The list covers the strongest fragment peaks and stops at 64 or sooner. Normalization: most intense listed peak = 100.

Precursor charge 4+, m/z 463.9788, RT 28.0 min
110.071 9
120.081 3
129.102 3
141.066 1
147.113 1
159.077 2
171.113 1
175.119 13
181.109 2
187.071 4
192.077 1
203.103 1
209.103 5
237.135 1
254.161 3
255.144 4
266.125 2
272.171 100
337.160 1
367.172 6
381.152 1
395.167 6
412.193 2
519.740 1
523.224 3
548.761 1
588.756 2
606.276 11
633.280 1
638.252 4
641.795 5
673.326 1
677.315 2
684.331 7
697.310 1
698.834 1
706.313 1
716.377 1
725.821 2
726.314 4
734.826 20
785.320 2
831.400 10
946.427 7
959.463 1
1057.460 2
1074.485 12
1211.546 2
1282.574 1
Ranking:
1) IGEAHQDFPRLSDDPR | 0.90
Modified residues: none; Mass error: -0.2 ppm; Bond coverage: 4 of 15; Observed mass: 1851.886 Da
Explained peaks:
110.071 9 H immonium
120.081 3 F immonium
129.102 3 n/a
141.066 1 n/a
147.113 1 n/a
159.077 2 int(GE-CO)
171.113 1 b(2)
175.119 13 y(1)
181.109 2 int(AH-CO)
187.071 4 int(GE)
192.077 1 n/a
203.103 1 n/a
209.103 5 int(AH)
237.135 1 n/a
254.161 3 y(2)-H2O
255.144 4 y(2)-NH3
266.125 2 int(HQ)
272.171 100 y(2)
337.160 1 int(AHQ)
367.172 6 b(7)-H2O++
381.152 1 int(HQD)
395.167 6 int(GEAH)
412.193 2 n/a
519.740 1 n/a
523.224 3 n/a
548.761 1 n/a
588.756 2 n/a
606.276 11 n/a
633.280 1 n/a
638.252 4 n/a
641.795 5 n/a
673.326 1 y(11)++
677.315 2 n/a
684.331 7 y(6)-H2O
697.310 1 n/a
698.834 1 n/a
706.313 1 n/a
716.377 1 n/a
725.821 2 n/a
726.314 4 n/a
734.826 20 n/a
785.320 2 n/a
831.400 10 n/a
946.427 7 n/a
959.463 1 n/a
1057.460 2 n/a
1074.485 12 n/a
1211.546 2 n/a
1282.574 1 n/a

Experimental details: Recorded for this sample: run type: standard. Fragmentation used: HCD. Material: synthetic peptides.